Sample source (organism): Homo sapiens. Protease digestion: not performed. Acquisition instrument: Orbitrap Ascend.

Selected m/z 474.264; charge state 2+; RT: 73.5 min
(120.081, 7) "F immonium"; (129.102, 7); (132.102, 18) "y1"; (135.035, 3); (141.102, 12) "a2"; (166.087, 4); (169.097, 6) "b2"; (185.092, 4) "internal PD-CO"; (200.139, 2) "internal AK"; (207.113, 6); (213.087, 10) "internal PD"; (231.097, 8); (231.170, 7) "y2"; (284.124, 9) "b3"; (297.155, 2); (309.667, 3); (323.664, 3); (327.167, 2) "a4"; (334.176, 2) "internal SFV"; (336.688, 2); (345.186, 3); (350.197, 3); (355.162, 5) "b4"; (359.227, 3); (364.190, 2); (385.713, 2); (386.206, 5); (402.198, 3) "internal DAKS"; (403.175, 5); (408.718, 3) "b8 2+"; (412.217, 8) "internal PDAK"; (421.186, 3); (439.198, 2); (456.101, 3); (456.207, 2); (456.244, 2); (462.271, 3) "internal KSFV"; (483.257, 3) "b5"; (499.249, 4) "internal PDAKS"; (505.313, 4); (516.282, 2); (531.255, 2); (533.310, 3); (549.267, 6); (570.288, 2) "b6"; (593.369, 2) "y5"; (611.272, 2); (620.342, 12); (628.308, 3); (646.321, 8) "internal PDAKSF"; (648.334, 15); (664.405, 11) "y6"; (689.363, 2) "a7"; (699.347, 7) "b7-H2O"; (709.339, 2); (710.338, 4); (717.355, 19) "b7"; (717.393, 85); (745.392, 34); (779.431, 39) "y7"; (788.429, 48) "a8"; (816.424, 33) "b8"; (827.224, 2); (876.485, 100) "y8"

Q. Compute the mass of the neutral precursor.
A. The neutral mass is 946.513 Da, from (m/z − 1.00728) × 2.

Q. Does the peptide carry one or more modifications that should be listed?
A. None.

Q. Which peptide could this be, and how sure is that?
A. APDAKSFVL
Certainty: firm

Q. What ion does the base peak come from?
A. m/z 876.485: y8, the last 8 residues (PDAKSFVL), charge 1+.

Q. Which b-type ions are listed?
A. b2, b3, b4, b5, b6, b7 and b8.

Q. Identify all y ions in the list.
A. y1, y2, y5, y6, y7 and y8.

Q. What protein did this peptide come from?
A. Galectin-1 (LGALS1, P09382), residues 25 to 33.